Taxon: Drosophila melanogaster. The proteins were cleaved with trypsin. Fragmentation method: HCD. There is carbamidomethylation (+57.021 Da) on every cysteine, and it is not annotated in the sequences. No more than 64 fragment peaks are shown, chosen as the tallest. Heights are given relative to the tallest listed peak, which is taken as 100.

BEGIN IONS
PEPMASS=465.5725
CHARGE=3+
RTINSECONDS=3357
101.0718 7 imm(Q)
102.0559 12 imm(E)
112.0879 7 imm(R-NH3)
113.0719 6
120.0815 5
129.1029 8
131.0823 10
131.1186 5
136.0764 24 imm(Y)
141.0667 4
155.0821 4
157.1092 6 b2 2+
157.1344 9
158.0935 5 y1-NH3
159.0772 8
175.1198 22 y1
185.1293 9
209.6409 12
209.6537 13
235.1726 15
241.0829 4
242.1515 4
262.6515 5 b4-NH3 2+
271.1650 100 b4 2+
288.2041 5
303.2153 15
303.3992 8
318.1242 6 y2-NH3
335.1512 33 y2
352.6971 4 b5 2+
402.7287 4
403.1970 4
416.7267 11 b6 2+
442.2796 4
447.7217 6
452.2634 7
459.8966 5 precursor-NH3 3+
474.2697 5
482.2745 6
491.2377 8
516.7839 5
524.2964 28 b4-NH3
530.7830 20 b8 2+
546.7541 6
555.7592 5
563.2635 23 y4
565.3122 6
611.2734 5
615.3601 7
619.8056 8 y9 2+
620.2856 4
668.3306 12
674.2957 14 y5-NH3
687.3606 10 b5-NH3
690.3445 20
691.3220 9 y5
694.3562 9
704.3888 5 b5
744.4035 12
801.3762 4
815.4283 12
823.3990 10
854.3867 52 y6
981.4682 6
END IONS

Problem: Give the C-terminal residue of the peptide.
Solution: Arginine (R).

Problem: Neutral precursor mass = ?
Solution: 1393.696 Da, i.e. (m/z − 1.00728) × 3.

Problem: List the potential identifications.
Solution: RRLDYQVECR - 99%

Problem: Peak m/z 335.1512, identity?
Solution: Peak at m/z 335.1512, assigned y2: the last 2 residues (CR), charge 1+.

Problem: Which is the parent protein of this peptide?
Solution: ATP synthase subunit b, mitochondrial (ATPsynB, Q94516), residues 185 to 194.